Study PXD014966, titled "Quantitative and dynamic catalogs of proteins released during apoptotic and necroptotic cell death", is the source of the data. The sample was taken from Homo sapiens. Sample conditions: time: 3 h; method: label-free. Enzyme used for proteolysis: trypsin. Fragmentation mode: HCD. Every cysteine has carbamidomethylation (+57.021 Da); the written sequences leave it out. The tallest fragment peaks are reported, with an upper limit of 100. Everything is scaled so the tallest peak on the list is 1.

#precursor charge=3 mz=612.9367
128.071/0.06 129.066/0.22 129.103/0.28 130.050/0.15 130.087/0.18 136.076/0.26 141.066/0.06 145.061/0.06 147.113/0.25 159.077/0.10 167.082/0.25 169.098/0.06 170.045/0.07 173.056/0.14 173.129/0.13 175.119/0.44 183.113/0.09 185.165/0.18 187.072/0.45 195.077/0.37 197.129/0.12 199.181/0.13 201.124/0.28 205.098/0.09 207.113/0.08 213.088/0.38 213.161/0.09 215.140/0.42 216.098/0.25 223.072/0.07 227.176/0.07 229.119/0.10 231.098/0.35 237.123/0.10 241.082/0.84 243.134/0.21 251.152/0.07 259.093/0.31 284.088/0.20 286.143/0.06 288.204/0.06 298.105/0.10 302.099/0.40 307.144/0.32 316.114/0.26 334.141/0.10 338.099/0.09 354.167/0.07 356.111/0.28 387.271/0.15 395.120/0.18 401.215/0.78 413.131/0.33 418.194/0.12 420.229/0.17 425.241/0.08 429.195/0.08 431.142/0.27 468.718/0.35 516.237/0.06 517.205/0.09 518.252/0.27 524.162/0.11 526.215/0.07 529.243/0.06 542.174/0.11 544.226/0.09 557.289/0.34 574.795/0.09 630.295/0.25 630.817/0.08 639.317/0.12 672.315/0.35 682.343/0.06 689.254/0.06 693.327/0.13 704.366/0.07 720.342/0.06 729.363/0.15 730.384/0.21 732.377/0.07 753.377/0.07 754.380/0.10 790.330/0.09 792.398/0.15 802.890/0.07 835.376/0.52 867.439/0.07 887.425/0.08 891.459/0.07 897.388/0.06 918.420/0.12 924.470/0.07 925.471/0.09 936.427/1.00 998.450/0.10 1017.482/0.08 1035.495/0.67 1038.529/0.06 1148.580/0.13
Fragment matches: {"129.10": "y1-H2O", "130.09": "y1-NH3", "136.08": "imm. Y", "145.06": "DG-CO internal", "147.11": "y1", "159.08": "GE-CO internal", "173.06": "DG internal", "173.13": "VT-CO internal", "183.11": "VT-H2O internal", "185.17": "IV-CO internal", "187.07": "GE internal", "201.12": "VT internal", "213.16": "IV internal", "215.14": "EI-CO internal", "231.10": "a2", "241.08": "b2-H2O", "243.13": "EI internal", "251.15": "HL internal", "259.09": "b2", "284.09": "EDG-H2O internal", "298.11": "GEE-H2O internal", "302.10": "EDG internal", "307.14": "y2", "316.11": "GEE internal", "356.11": "b3-H2O", "413.13": "b4-H2O", "418.19": "y6²⁺", "420.23": "y3", "431.14": "b4", "468.72": "y7²⁺", "517.21": "TYDH internal", "518.25": "y8²⁺", "529.24": "YDHL internal", "542.17": "b5-H2O", "557.29": "y4", "574.80": "y9²⁺", "639.32": "y10²⁺", "672.32": "y5", "835.38": "y6", "918.42": "y7-H2O", "936.43": "y7", "1017.48": "y8-H2O", "1035.50": "y8", "1148.58": "y9"}
Peptide: EEDGEEIVTYDHLCK (confidence 0.99)
Precursor mass error: -0.0 ppm | Matched intensity: 61% | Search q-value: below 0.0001 | Measured neutral mass: 1835.788 Da | Order taken from the database: D3-G4